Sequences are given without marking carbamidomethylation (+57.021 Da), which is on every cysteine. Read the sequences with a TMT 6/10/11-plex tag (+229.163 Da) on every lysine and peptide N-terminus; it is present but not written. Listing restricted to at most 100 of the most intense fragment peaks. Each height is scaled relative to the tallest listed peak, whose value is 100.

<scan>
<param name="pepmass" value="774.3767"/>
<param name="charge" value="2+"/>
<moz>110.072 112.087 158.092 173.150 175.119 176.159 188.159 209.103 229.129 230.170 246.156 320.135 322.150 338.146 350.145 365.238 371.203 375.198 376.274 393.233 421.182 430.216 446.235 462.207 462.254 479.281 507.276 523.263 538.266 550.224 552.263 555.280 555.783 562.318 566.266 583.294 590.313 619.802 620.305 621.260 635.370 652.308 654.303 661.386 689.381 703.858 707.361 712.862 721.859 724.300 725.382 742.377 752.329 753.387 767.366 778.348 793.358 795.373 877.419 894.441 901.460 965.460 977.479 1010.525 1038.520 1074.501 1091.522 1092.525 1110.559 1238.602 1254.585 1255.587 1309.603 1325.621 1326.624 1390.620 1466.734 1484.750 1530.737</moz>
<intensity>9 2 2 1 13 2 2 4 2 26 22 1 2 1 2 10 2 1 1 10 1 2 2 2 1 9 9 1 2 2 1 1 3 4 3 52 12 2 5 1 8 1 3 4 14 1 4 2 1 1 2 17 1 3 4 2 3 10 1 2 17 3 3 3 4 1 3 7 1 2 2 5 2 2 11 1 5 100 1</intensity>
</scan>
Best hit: YNM[Oxidation]VPDHAEAR
Match confidence: very strong, 99%
Lower-ranked matches: none
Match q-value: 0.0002
Protein match: Putative dipeptidase SAV1751 (SAV1751, Q7A2R1)
Residues: 215-225
Protein's organism: Staphylococcus aureus
Observed mass: 1546.739 Da
Labelled peaks: 110.072 [Imm-H], 112.087 [Imm-R-NH3], 158.092 [y1-NH3], 175.119 [y1], 229.129 [y2-NH3], 230.170 [whole tag], 246.156 [y2], 320.135 [internal-HAE-H2O], 338.146 [internal-HAE], 350.145 [internal-PDH], 365.238 [a1], 375.198 [y3], 393.233 [b1], 421.182 [internal-PDHA], 446.235 [y4], 479.281 [a2], 507.276 [b2], 550.224 [internal-PDHAE], 566.266 [y5-NH3], 583.294 [y5], 590.313 [b3-CH4SO], 621.260 [internal-PDHAEA], 689.381 [b4-CH4SO], 742.377 [prec-CH4SO^2], 778.348 [y7-NH3], 795.373 [y7], 877.419 [y8-NH3], 894.441 [y8], 901.460 [b6-CH4SO], 965.460 [b6], 977.479 [y9-CH4SO], 1038.520 [b7-CH4SO], 1091.522 [y10-CH4SO], 1238.602 [b9-CH4SO]

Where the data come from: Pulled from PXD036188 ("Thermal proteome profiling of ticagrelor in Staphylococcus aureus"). The sample analysed here came from Staphylococcus aureus. Conditions of this sample: tmt mix: ticagrelor doses and temperatures (2D thermal proteome profiling). The protein sample was treated with trypsin for digestion. MS instrument: Q Exactive.